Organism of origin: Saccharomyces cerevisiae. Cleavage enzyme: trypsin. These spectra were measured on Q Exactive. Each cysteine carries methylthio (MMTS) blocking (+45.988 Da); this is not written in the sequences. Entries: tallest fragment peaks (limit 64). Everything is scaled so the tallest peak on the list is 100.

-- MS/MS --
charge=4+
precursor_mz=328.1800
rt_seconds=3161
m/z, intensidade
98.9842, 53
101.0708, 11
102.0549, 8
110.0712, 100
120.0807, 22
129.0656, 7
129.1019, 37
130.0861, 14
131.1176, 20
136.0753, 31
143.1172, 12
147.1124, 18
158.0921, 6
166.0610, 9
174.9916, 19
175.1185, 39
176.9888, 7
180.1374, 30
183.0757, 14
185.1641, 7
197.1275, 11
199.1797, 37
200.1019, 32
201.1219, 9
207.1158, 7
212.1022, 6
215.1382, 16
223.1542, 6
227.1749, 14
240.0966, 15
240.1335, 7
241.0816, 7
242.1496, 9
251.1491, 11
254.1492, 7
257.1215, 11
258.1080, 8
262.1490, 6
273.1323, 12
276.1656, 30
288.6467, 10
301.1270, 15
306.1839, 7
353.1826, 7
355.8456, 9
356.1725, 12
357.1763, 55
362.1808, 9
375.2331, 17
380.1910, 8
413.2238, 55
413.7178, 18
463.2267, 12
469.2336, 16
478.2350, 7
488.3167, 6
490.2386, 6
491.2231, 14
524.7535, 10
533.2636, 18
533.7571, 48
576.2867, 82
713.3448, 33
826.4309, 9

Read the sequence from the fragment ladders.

The precursor m/z of 328.1800 at charge 4+ translates to a neutral mass of 1308.691 Da.

y series, reading in from the C-terminus, initial value water plus a proton (19.018):
y1 175.1185: +156.1007 = R
y2 276.1656: +101.0471 = T
y3 413.2238: +137.0582 = H
y4 576.2867: +163.0629 = Y
y5 713.3448: +137.0581 = H
y6 826.4309: +113.0861 = L/I
From the last y ion up to MH+: 483.27 = an unassigned stretch

Reading, N- to C-terminus: (483.27 Da)LHYHTR (unresolved stretches are given as masses). L stands for leucine or isoleucine, which have the same mass.

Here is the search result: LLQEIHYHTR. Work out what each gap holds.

Gap 483.27 -> LLQE (483.269)
The peptide's calculated mass is 1308.694 Da.

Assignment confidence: very strong
Interpreted peaks: {"Imm-Q": 101.0708, "Imm-E": 102.0549, "Imm-H": 110.0712, "Imm-Y": 136.0753, "y1-NH3": 158.0921, "y1": 175.1185, "a2": 199.1797, "y3²⁺": 207.1158, "int(IH-CO)": 223.1542, "b2": 227.1749, "int(QE-H2O)": 240.0966, "int(LQ)": 242.1496, "int(IH)": 251.1491, "int(QE)": 258.1080, "int(HY-CO)": 273.1323, "y2": 276.1656, "y4²⁺": 288.6467, "int(HY)": 301.1270, "y5²⁺": 357.1763, "int(EIH-H2O)": 362.1808, "int(EIH)": 380.1910, "y3": 413.2238, "y6²⁺": 413.7178, "y7-H2O²⁺": 469.2336, "y7²⁺": 478.2350, "y8-H2O²⁺": 533.2636, "y8-NH3²⁺": 533.7571, "y4": 576.2867, "y5": 713.3448, "y6": 826.4309}